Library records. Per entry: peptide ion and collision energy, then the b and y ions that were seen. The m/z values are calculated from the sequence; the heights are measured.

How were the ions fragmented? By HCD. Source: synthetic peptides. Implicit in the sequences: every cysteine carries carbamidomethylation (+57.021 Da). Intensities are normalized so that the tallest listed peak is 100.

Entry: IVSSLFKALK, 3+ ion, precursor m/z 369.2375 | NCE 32
	147.113 [52.0] (y1)
	213.160 [15.0] (b2)
	260.197 [24.0] (y2)
	303.702 [5.0] (y5(2+))
	331.234 [49.0] (y3)
	360.244 [15.0] (y6(2+))
	403.760 [22.0] (y7(2+))
	447.276 [29.0] (y8(2+))
	459.329 [38.0] (y4)
	496.811 [5.0] (y9(2+))
	606.397 [100.0] (y5)
	719.481 [32.0] (y6)
	806.513 [32.0] (y7)
	893.545 [37.0] (y8)

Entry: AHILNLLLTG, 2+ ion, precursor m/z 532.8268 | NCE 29
	177.087 [99.0] (y2)
	209.103 [21.0] (b2)
	290.171 [14.0] (y3)
	322.187 [16.0] (b3)
	331.703 [10.0] (b6(2+))
	388.245 [21.0] (b7(2+))
	435.271 [8.0] (b4)
	444.787 [6.0] (b8(2+))
	495.311 [16.0] (b9(2+))
	549.314 [17.0] (b5)
	662.398 [93.0] (b6)
	775.482 [100.0] (b7)
	888.567 [42.0] (b8)

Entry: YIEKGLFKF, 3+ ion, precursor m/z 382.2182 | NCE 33
	166.086 [100.0] (y1)
	294.181 [96.0] (y2)
	370.229 [23.0] (y6(2+))
	434.750 [9.0] (y7(2+))
	441.250 [45.0] (y3)
	491.292 [12.0] (y8(2+))
	554.334 [9.0] (y4)
	591.314 [4.0] (b5)
	611.355 [62.0] (y5)
	739.450 [56.0] (y6)
	851.466 [8.0] (b7)
	868.493 [36.0] (y7)

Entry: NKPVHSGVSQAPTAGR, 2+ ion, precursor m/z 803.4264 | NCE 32
	175.119 [3.3] (y1)
	232.140 [3.3] (y2)
	243.145 [8.7] (b2)
	303.178 [3.3] (y3)
	439.266 [6.5] (b4)
	501.278 [20.7] (y5)
	572.315 [5.4] (y6)
	576.325 [12.0] (b5)
	584.297 [58.7] (y12(2+))
	633.831 [5.4] (y13(2+))
	663.357 [6.5] (b6)
	682.357 [100.0] (y14(2+))
	700.374 [5.4] (y7)
	746.405 [12.0] (y15(2+))
	787.406 [28.3] (y8)
	819.447 [3.3] (b8)
	886.474 [7.6] (y9)
	943.496 [38.0] (y10)
	1030.528 [69.6] (y11)
	1105.575 [3.3] (b11)
	1167.587 [42.4] (y12)
	1266.655 [13.0] (y13)
	1363.708 [42.4] (y14)

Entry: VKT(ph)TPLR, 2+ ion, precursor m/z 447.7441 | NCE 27
	175.119 [25.0] (y1)
	228.171 [86.0] (b2)
	288.203 [8.0] (y2)
	385.256 [38.0] (y3)
	398.210 [100.0] (y6(2+))
	409.185 [5.0] (b3)
	486.303 [71.0] (y4)
	667.317 [25.0] (y5)
	795.412 [7.0] (y6)